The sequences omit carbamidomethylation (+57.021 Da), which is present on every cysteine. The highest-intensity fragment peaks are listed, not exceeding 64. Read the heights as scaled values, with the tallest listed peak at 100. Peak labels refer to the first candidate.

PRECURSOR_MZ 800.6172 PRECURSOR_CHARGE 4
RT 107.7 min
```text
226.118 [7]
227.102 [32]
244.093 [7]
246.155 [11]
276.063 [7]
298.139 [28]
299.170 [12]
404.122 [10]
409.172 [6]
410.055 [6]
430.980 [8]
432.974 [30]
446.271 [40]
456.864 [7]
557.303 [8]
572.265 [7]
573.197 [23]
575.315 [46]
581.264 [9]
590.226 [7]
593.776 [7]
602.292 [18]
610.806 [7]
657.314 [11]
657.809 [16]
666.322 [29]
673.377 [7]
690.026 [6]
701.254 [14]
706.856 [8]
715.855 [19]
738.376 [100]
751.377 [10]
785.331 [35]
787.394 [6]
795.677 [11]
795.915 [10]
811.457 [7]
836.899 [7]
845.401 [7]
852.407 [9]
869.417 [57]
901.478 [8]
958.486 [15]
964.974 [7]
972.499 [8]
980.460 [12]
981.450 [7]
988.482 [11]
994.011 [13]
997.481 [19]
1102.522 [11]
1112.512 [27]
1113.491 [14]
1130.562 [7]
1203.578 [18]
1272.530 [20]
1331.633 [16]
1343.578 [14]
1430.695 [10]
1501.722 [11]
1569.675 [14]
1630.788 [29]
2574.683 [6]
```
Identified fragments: 738.376: y_6; 869.417: y_7; 575.315: y_5; 446.271: y_4; 785.331: y_13++; 227.102: EP internal; 666.322: b_12++; 1630.788: b_15; 298.139: AEP internal; 1112.512: y_9; 573.197: PEACD internal; 1272.530: y_10; 715.855: b_13++; 997.481: y_8; 602.292: b_11++; 1203.578: b_11; 1331.633: b_12; 657.809: b_12-NH3++; 701.254: PEACDQ internal; 1569.675: y_13; 1343.578: y_11; 980.460: y_8-NH3; 299.170: b_3; 988.482: b_9; 246.155: y_2; 1501.722: b_14; 657.314: b_12-H2O++; 1102.522: b_10; 1430.695: b_13; 404.122: CDQ internal; 751.377: b_14++; 852.407: y_7-NH3; 706.856: b_13-H2O++; 557.303: y_5-H2O; 276.063: CD internal; 673.377: b_6; 244.093: EN internal; 593.776: b_11-NH3++
Sequence: VAQAFREGENTQVAEPEACDQMYESLAR, confident
Modified residues: only the fixed ones
Calculated monoisotopic mass: 3198.4346 Da
Matched intensity: 77%
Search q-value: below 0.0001
Protein match: Ubiquinol-cytochrome c reductase complex assembly factor 2 (UQCC2, Q9BRT2)
Species: Homo sapiens
Observed mass: 3198.440 Da

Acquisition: The study's record names Homo sapiens and Mus musculus. Proteins were subjected to digestion with trypsin. These spectra were measured on Q Exactive.